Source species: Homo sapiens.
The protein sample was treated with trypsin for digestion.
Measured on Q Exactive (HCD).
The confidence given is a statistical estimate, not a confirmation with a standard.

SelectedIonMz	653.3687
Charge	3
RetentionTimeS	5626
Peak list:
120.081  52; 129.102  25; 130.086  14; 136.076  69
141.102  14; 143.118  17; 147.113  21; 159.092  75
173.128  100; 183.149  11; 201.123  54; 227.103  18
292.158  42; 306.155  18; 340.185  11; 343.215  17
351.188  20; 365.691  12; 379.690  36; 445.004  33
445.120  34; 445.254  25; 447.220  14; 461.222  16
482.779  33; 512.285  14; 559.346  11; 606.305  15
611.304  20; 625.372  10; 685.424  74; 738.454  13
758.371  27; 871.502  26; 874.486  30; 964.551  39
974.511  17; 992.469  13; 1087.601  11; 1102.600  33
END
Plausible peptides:
1) [Carbamidomethyl]-KFIC[Carbamidomethyl]PLTGLWPINTLK: outside chance, 15%
2) K[Carbamidomethyl]FIC[Carbamidomethyl]PLTGLWPINTLK: outside chance, 10%
3) none of these: favoured, 75%
Too few site-determining ions to place the modification firmly.
Interpreted peaks (top candidate):
147.113	y1
685.424	y6
343.215	y6(2+)
871.502	y7
606.305	b4
974.511	b8
1087.601	b9
129.102	y1-H2O
130.086	y1-NH3
120.081	imm. F
159.092	imm. W